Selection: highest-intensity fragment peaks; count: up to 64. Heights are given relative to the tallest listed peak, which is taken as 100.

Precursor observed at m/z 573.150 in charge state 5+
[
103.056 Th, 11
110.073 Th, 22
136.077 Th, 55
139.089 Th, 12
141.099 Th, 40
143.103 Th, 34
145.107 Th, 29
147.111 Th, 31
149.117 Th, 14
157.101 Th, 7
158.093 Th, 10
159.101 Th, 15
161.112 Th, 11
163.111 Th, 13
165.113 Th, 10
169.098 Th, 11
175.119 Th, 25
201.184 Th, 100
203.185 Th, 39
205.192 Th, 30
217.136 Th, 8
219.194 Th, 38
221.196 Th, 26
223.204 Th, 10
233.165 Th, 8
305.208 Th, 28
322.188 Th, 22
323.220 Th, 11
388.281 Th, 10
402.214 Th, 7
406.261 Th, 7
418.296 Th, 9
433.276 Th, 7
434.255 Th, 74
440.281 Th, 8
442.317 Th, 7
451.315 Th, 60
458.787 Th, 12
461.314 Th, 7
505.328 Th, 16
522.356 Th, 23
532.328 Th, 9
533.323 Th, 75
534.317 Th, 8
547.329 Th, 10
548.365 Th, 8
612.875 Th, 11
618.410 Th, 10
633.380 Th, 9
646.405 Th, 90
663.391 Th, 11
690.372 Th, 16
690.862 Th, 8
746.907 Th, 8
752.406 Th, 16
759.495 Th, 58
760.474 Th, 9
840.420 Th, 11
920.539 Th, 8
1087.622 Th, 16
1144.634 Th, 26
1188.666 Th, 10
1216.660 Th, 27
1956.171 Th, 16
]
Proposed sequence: (itraq8)-EVLLFPAMK(itraq8)PEDK(itraq8)K(itraq8)
Assignment confidence: almost certain
Could also be: none close
Monoisotopic mass: 2860.7171 Da
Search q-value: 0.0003
Protein: Lysine--tRNA ligase (KARS1, Q15046)
Taxon: Homo sapiens
Measured neutral mass: 2860.714 Da
Residues the ladder does not order: P6-K9, P10-D12
Ion assignments: y1 451.315; y2 2+ 442.317; y5 2+ 612.875; y9 1956.171; b1 434.255; b2 533.323; b3 646.405; b4 759.495; a1 406.261; a2 505.328; a3 618.410

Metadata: The biological source of the sample is Homo sapiens. Proteins were cut into peptides with trypsin. Recorded on TripleTOF 5600.